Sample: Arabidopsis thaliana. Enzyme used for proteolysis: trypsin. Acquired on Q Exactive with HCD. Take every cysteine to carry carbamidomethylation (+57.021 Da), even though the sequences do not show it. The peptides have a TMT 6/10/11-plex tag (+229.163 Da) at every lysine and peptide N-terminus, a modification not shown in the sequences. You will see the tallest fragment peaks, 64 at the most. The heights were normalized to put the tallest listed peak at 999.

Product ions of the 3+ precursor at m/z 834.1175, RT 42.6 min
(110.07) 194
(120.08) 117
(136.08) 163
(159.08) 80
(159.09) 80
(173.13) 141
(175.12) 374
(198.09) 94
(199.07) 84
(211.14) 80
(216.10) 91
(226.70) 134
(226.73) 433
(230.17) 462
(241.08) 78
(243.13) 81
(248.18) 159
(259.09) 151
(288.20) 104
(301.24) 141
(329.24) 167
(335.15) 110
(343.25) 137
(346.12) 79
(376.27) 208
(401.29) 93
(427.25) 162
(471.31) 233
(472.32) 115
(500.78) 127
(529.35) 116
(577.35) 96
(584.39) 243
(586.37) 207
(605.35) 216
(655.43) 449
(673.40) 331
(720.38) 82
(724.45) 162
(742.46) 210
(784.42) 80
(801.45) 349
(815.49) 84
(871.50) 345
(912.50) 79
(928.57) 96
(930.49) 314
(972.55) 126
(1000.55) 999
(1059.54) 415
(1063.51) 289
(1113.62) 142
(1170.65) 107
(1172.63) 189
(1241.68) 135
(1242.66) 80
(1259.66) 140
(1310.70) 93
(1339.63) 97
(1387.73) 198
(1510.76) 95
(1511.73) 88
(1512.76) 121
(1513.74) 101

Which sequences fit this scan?
#1 LQIASEEIGASLEEQSGGALLR (0.99)

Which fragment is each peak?
175.12 is y1, 288.20 is y2, 401.29 is y3, 472.32 is y4, 529.35 is y5, 586.37 is y6, 673.40 is y7, 801.45 is y8, 930.49 is y9, 1059.54 is y10, 1172.63 is y11, 1259.66 is y12, 1387.73 is y14, 343.25 is b1, 471.31 is b2, 584.39 is b3, 655.43 is b4, 742.46 is b5, 871.50 is b6, 1000.55 is b7, 1113.62 is b8, 1170.65 is b9, 1241.68 is b10, 784.42 is y8-NH3, 912.50 is y9-H2O, 1242.66 is y12-NH3, 724.45 is b5-H2O, 1310.70 is b11-H2O, 972.55 is a7, 159.08 is AS internal, 198.09 is QS-H2O internal, 216.10 is QS internal, 241.08 is EE-H2O internal, 243.13 is EI internal, 259.09 is EE internal, 346.12 is SEE internal, 230.17 is tag ion

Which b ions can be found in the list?
b1, b2, b3, b4, b5, b6, b7, b8, b9 and b10.

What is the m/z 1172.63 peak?
m/z 1172.63: y11, the last 11 residues (LEEQSGGALLR), charge 1+.

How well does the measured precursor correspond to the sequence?
Calculation gives m/z 834.1201, hence an error of -3.1 ppm.